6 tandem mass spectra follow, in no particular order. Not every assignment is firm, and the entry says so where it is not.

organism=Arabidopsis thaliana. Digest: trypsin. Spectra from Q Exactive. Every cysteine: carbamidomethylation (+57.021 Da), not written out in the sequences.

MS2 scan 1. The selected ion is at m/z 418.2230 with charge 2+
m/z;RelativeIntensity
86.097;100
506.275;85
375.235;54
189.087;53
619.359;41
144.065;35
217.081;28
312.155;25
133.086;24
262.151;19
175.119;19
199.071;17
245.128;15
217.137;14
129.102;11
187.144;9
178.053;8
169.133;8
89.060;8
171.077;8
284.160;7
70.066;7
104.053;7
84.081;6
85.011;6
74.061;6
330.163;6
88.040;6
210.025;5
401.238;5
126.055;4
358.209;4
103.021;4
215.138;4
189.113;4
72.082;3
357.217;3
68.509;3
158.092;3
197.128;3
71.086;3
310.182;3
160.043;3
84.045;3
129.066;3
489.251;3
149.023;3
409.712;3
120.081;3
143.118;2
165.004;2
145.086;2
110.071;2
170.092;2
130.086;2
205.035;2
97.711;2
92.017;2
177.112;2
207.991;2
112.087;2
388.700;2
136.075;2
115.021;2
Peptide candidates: {"DTLMISR": "moderate, 75%"}
Precursor neutral mass: 834.431 Da
Marked peaks:
imm(T): 74.061
imm(L/I): 86.097
a1: 88.040
imm(M): 104.053
imm(R-NH3): 112.087
y1-NH3: 158.092
y1: 175.119
int TL-CO: 187.144
a2: 189.087
int TL-H2O: 197.128
b2-H2O: 199.071
int TL: 215.138
b2: 217.081
y2: 262.151
y5^2: 310.182
b3-H2O: 312.155
b3: 330.163
y3-NH3: 358.209
y3: 375.235
y4-NH3: 489.251
y4: 506.275
y5: 619.359

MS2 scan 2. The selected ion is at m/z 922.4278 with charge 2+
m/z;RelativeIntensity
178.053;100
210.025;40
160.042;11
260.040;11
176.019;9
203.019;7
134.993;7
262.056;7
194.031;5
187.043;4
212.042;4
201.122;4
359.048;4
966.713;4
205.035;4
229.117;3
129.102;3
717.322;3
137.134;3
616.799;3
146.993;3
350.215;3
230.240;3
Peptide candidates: unidentified
Precursor neutral mass: 1842.841 Da

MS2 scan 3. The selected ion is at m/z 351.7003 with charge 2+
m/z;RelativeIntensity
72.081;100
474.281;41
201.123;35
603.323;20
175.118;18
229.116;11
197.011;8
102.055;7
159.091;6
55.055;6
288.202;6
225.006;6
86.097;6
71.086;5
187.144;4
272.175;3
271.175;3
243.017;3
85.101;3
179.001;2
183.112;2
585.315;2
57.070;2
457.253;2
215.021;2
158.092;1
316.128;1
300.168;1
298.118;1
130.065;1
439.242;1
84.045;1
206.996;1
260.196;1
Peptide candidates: unidentified
Precursor neutral mass: 701.386 Da

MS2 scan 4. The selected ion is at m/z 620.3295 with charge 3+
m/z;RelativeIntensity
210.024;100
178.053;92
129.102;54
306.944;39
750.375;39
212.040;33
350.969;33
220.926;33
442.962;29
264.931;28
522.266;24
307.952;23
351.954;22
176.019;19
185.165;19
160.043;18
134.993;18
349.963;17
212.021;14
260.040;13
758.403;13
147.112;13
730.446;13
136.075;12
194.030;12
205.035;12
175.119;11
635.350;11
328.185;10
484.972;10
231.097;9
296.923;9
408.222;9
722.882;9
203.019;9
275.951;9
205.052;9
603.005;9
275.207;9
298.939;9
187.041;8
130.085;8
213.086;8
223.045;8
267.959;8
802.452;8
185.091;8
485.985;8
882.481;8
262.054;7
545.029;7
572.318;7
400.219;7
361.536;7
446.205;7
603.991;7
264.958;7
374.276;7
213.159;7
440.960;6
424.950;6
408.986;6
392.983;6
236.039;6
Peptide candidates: {"ETLANDEEKVGADIVKK": "strong, 90%"}
PTMs: none; Error: -0.9 ppm; Precursor neutral mass: 1857.967 Da; Residues the ladder does not order: E1-T2, N5-V10, G11-I14
Marked peaks:
y1-H2O: 129.102
y1-NH3: 130.085
y1: 147.112
b2-H2O: 213.086
b2: 231.097
y2: 275.207
y3: 374.276
y13^2: 722.882
y7: 730.446
y14^2: 758.403

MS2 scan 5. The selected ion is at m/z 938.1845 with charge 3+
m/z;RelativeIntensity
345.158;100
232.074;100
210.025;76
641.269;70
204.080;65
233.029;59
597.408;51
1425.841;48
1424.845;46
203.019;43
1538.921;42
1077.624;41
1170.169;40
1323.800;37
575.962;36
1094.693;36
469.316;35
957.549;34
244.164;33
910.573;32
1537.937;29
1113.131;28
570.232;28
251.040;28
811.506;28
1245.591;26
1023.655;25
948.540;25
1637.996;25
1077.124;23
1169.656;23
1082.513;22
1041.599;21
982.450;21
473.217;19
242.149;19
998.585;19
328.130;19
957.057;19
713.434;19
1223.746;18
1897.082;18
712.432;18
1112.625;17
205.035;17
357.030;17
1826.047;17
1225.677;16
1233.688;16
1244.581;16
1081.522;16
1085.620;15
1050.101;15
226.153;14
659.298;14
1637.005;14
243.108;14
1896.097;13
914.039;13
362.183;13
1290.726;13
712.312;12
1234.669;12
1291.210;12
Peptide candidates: none found
Precursor neutral mass: 2811.532 Da

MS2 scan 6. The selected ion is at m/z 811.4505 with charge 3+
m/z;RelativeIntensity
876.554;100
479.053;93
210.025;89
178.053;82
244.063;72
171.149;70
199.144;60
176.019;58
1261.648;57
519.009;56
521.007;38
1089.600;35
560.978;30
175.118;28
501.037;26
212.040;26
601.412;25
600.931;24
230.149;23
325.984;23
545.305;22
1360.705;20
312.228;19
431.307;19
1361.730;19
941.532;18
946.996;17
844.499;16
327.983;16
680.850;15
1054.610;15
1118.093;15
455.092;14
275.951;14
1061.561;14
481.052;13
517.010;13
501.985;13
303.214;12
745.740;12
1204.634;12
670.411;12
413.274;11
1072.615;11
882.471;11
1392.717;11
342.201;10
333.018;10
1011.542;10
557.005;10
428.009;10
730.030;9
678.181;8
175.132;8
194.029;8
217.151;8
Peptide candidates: no peptide assigned
Precursor neutral mass: 2431.330 Da